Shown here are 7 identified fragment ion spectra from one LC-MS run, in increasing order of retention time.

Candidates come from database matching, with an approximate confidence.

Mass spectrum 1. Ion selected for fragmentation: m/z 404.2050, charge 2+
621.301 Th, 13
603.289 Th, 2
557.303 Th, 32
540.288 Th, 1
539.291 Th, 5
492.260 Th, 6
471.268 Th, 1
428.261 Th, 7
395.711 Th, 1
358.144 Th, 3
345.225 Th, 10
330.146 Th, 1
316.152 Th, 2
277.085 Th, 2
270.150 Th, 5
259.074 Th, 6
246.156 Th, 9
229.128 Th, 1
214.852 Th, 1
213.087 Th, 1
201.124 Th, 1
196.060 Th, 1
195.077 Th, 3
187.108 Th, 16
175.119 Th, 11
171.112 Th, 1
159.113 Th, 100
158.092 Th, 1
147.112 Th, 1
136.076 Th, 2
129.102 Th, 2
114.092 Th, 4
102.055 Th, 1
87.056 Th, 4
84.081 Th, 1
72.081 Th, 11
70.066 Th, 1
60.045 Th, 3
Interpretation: SVEM(ox)VAR
Reliability: high
Modified residues: oxidation on M4 | Bond coverage: 5 of 6 | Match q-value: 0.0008 | From protein: Cholesterol oxidase (ASPBRDRAFT_204420, A0A1L9URA2)
Explained peaks: y1 175.119 | y2 246.156 | y3 345.225 | y4 492.260 | y5 621.301 | b2 187.108 | b3 316.152 | y1-17 158.092 | y2-17 229.128 | y4-64 428.261 | y5-64 557.303 | y5-18 603.289 | a1 60.045 | a2 159.113 | int VA 171.112 | int EM(ox)-18 259.074 | int EM(ox) 277.085 | imm. V 72.081 | imm. E 102.055

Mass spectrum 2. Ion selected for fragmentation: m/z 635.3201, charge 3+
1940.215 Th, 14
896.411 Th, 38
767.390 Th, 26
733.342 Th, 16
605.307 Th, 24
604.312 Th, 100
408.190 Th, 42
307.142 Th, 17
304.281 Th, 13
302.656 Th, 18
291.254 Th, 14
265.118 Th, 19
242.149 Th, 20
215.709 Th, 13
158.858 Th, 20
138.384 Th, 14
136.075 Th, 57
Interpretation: EKPDSPLLQYEPVTC(cam)K
Reliability: fairly high
Modified residues: carbamidomethylation on C15 | Bond coverage: 6 of 15 | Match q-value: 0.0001 | From protein: Protein transport protein SEC23 (ASPBRDRAFT_118387, A0A1L9UTT4)
Explained peaks: y2 307.142 | y3 408.190 | y5 604.312 | y5(2+) 302.656 | y6 733.342 | y7 896.411 | b7 767.390 | int LQ 242.149 | imm. Y 136.075

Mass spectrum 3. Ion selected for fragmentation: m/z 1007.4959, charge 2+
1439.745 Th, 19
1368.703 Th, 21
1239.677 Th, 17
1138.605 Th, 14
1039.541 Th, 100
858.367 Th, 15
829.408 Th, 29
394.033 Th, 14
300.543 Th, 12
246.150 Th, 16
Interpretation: AGGNSSTAETVPIPC(cam)HFIR
Reliability: fairly high
Modified residues: carbamidomethylation on C15 | Bond coverage: 6 of 18 | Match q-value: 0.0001 | From protein: Translation initiation factor 5A-like N-terminal domain-containing protein (ASPBRDRAFT_29489, A0A1L9ULJ6)
Explained peaks: y6 829.408 | y8 1039.541 | y9 1138.605 | y10 1239.677 | y11 1368.703 | y12 1439.745 | b10-18 858.367

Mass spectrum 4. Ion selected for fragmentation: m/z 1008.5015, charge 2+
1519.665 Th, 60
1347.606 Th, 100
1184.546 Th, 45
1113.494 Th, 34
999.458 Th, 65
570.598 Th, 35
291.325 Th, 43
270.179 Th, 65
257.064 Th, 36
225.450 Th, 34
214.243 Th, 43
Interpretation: IGVVQTAYANGSSTDYIEK
Reliability: fairly high
Modified residues: none | Bond coverage: 6 of 18 | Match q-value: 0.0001 | From protein: Phosphoacetylglucosamine mutase (ASPBRDRAFT_629961, A0A1L9UG57)
Explained peaks: y9 999.458 | y10 1113.494 | y11 1184.546 | y12 1347.606 | y14 1519.665 | b3 270.179

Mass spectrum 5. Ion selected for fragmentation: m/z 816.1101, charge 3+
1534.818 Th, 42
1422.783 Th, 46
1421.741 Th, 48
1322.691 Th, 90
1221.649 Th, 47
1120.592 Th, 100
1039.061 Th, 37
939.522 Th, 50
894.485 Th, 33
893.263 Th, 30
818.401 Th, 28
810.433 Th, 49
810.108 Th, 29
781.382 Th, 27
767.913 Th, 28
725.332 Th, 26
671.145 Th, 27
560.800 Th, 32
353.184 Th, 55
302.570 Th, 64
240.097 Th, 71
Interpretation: QQIAETQIIVTTPEKYDVITR
Reliability: fairly high
Modified residues: none | Bond coverage: 6 of 20 | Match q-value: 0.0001 | From protein: RNA helicase (ASPBRDRAFT_42964, A0A1L9UIZ0)
Explained peaks: y9 1120.592 | y9(2+) 560.800 | y10 1221.649 | y11 1322.691 | y12 1421.741 | y13 1534.818 | y13(2+) 767.913 | y18(2+) 1039.061 | b2-17 240.097 | b3-17 353.184 | b7-18 781.382 | b8-18 894.485 | parent-18(3+) 810.108 | parent-17(3+) 810.433

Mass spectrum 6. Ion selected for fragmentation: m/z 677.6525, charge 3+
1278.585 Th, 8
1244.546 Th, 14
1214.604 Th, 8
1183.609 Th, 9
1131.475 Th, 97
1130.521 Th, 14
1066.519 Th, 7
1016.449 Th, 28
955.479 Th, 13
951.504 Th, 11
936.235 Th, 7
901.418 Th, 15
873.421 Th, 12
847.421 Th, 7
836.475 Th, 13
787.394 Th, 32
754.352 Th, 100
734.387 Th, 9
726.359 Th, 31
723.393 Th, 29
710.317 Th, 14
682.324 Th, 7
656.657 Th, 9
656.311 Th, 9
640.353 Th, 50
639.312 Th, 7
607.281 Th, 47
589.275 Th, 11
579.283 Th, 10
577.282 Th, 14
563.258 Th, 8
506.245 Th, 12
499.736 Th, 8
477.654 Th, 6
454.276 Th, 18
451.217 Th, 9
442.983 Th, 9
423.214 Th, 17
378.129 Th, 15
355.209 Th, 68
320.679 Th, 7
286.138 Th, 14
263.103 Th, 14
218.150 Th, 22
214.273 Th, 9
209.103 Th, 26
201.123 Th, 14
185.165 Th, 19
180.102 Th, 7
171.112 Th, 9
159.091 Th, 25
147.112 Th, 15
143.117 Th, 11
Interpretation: DRFSTFFDDLM(ox)WVHAK
Reliability: high
Modified residues: oxidation on M11 | Bond coverage: 12 of 15 | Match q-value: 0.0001 | From protein: Cholesterol oxidase (ASPBRDRAFT_204420, A0A1L9URA2)
Explained peaks: y1 147.112 | y2 218.150 | y3 355.209 | y4 454.276 | y5 640.353 | y5(2+) 320.679 | y6 787.394 | y9 1130.521 | y10(2+) 639.312 | b4 506.245 | b5 607.281 | b6 754.352 | b7 901.418 | b7(2+) 451.217 | b8 1016.449 | b9 1131.475 | b10 1244.546 | y2-17 201.123 | y6-64 723.393 | y7-64 836.475 | y8-64 951.504 | y8-17(2+) 499.736 | b5-18 589.275 | a6 726.359 | a7 873.421 | int HA 209.103 | int FD 263.103 | int FDD 378.129 | int WVH 423.214 | imm. W 159.091

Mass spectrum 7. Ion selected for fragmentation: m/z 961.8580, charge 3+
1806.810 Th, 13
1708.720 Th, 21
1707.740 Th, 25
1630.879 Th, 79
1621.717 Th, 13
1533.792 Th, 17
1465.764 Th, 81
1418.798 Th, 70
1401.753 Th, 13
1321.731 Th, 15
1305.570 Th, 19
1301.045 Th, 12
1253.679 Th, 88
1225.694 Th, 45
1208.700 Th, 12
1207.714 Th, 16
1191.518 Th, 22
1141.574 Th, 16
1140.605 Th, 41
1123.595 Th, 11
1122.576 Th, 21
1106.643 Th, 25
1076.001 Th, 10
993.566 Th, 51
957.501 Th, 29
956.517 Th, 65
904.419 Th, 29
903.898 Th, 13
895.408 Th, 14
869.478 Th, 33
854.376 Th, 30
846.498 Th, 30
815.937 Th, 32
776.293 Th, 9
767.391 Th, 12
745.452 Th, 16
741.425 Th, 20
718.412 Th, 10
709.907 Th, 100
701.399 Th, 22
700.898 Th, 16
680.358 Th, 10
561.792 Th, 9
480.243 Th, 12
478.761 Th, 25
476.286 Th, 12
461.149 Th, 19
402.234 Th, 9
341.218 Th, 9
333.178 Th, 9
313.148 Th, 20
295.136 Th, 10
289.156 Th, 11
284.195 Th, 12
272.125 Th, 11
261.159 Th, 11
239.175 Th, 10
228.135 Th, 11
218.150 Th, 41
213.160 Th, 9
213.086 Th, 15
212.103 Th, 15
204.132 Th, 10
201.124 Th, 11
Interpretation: SVRPTTVQSPSLPDPNTLFTSLLERK
Reliability: fairly high
Modified residues: none | Bond coverage: 12 of 25 | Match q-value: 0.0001 | From protein: linoleate 8R-lipoxygenase (ASPBRDRAFT_127895, A0A1L9UH05)
Explained peaks: y6 745.452 | y7 846.498 | y8 993.566 | y9 1106.643 | y10 1207.714 | y11 1321.731 | y12 1418.798 | y12(2+) 709.907 | y14 1630.879 | y14(2+) 815.937 | b7 741.425 | b8 869.478 | b9 956.517 | b9(2+) 478.761 | b11 1140.605 | b12 1253.679 | b14 1465.764 | y12-17 1401.753 | y12-18(2+) 700.898 | y12-17(2+) 701.399 | b11-18 1122.576 | b11-17 1123.595 | b11-18(2+) 561.792 | a12 1225.694 | int TV 201.124 | int PN 212.103 | int PD 213.086 | int VQ 228.135 | int LF 261.159 | int SPS 272.125 | int QSP 313.148
Another precursor seems to contribute: GILGYTEDDIVSSDLNGDDHSSIFDAK (3+), giving y2 218.150 | b3 284.195 | y3 333.178 | b4 341.218 | y4 480.243 | y6 680.358 | y7 767.391 | y11 1191.518 | y12 1305.570 | y16 1707.740 | y17 1806.810

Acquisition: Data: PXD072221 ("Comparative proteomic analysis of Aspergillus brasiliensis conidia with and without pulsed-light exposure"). The analysed material came from Aspergillus brasiliensis CBS 101740. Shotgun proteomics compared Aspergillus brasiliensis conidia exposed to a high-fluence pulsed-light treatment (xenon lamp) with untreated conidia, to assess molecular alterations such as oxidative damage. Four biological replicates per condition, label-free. Recorded for this sample: strain: CBS 101740; material: conidia; treatment: untreated control; dose: 0 J/cm2. The protease here was trypsin. The measurements were made on Q Exactive HF.